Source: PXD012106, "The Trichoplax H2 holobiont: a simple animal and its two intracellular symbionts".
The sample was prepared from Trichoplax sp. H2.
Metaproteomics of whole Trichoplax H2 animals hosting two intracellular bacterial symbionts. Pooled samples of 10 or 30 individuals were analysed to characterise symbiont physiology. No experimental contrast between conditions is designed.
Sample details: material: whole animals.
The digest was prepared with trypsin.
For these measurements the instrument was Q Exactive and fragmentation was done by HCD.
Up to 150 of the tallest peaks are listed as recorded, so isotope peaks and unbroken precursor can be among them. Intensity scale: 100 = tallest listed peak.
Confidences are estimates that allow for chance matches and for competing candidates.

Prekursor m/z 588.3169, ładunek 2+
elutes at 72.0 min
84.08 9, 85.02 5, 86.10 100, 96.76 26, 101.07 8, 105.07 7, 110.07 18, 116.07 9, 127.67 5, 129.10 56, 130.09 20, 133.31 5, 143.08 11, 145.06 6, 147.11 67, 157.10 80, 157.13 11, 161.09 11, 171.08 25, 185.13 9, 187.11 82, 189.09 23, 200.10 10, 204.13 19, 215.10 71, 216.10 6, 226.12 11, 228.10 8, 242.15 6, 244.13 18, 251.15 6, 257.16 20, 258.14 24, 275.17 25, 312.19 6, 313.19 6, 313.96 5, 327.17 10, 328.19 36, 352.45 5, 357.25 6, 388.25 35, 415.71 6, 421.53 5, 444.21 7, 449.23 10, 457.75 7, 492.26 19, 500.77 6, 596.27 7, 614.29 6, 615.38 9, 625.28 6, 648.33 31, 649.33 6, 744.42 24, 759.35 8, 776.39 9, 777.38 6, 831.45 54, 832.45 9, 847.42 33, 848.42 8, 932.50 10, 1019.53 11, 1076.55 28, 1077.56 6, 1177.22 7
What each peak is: 84.08: imm. K-NH3 | 86.10: imm. L/I | 101.07: imm. Q | 129.10: a(2) | 130.09: y(1)-NH3 | 145.06: internal GS | 147.11: y(1) | 157.10: b(2) | 161.09: internal ST-CO | 171.08: internal ST-H2O | 189.09: internal ST | 226.12: b(3)-H2O | 242.15: internal IQ | 244.13: b(3) | 257.16: y(2)-H2O | 258.14: y(2)-NH3 | 275.17: y(2) | 327.17: b(4)-H2O | 388.25: y(3) | 444.21: internal SENI | 457.75: y(8)-H2O++ | 615.38: y(5) | 744.42: y(6) | 831.45: y(7) | 832.45: y(7) isotope | 932.50: y(8) | 1019.53: y(9) | 1076.55: y(10)
ID: VGSTSENIIQK
Match probability: 99%
Calculated monoisotopic mass: 1174.6194 Da | Bonds covered: 9 of 10 | Protein: RNA helicase (TRIADDRAFT_33552, B3SCV4) | Observed mass: 1174.619 Da